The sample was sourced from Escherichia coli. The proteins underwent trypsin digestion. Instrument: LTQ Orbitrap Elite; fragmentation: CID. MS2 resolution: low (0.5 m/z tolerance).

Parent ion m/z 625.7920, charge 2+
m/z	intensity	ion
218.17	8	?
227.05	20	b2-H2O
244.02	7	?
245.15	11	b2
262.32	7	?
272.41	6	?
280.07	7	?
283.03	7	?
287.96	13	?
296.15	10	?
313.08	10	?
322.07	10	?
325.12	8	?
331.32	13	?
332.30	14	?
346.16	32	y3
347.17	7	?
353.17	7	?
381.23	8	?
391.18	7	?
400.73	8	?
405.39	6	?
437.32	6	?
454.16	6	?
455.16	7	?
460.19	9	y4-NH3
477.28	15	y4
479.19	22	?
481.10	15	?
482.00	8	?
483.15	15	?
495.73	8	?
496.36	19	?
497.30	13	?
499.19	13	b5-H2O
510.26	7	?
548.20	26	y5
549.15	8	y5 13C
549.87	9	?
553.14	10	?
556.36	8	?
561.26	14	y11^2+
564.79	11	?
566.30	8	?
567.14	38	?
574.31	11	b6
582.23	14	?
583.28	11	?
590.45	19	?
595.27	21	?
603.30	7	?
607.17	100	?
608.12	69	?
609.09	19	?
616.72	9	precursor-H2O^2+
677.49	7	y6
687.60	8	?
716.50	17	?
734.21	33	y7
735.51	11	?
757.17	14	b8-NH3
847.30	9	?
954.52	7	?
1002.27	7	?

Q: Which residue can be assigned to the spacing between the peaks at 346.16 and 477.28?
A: Gap of 131.12 observed, consistent with residue mass 131.04 for methionine (M).

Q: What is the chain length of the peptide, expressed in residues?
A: It has 12 residues.

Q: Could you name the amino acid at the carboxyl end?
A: K (lysine).

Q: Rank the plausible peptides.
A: EDGSQGEAMAKK, probability 0.99

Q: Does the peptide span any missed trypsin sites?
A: Yes: after K11 (1 in all).

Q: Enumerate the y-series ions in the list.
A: y3, y4, y5, y6, y7 and y11.